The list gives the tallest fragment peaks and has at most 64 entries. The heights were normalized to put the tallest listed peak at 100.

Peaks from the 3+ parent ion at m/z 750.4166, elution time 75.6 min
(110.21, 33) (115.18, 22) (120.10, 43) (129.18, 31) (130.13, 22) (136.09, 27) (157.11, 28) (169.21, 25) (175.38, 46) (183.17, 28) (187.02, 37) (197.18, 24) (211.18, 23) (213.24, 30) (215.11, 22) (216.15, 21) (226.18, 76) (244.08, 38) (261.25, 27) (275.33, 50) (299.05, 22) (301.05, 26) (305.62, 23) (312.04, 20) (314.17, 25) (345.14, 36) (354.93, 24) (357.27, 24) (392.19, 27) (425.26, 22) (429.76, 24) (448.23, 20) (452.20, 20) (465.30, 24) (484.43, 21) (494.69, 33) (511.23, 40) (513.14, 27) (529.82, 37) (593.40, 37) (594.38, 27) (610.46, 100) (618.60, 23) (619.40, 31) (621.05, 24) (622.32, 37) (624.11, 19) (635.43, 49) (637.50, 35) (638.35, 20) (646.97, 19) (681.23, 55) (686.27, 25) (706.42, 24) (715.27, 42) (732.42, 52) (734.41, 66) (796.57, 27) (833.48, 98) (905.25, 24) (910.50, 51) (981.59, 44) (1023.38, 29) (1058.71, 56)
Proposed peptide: VAVLDHVVPQPLANDAPPQLR
Probability correct: 99%
Elemental formula: C101H165N29O29
Theoretical neutral mass: 2248.2328 Da
Mass error: -2.1 ppm
Explained intensity: 29%
Backbone bonds with an ion: 9 of 20
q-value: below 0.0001
Peak identities: imm. H (110.21); y1-H2O (157.11); y1 (175.38); b10++ (529.82); y5 (610.46); b6 (635.43); b7 (734.41); y7 (796.57); b8 (833.48); y8 (910.50); y9 (981.59); b10 (1058.71)

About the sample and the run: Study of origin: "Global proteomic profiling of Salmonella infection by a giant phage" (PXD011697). The sample material stems from Salmonella phage SPN3US. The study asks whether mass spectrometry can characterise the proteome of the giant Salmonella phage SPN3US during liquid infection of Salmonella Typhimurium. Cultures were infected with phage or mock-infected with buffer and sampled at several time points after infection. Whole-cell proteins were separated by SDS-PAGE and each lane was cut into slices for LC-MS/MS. Sample conditions: material: cells; medium: M9CA medium with glucose. For digestion, trypsin was used. Measured on Orbitrap Fusion Lumos. The fragment scans are low resolution (about ±0.5 m/z).